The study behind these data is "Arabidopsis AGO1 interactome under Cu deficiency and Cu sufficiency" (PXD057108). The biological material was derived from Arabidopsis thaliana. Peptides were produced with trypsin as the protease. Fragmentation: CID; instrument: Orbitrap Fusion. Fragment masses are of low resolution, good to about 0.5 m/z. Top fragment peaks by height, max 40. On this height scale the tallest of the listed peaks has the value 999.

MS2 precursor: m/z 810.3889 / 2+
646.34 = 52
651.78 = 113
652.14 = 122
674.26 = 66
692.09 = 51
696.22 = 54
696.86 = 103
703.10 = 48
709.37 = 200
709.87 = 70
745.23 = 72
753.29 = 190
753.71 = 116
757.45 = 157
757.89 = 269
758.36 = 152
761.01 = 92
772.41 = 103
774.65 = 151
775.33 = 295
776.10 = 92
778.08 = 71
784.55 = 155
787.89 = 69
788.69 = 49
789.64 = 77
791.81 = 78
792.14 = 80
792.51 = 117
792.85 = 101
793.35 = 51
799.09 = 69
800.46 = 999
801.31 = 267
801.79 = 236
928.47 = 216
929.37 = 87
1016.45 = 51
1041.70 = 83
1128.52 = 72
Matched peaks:
* 652.14 = y11²⁺
* 674.26 = b7-H2O
* 709.37 = y12²⁺
* 800.46 = y6
* 801.31 = y6 isotope
* 928.47 = y7
* 929.37 = y7 isotope
* 1016.45 = b10
* 1041.70 = y8
* 1128.52 = y9
Proposed sequence: SDDSSSIKPVWNER, high
Formula: C68H106N20O26 | Calculated mass: 1618.7587 Da | Explained intensity: 39% | Bond coverage: 7 of 13 | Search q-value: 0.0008 | Observed mass: 1618.763 Da | Residues whose order the peaks leave open: S1-D2, P9-V10, W11-R14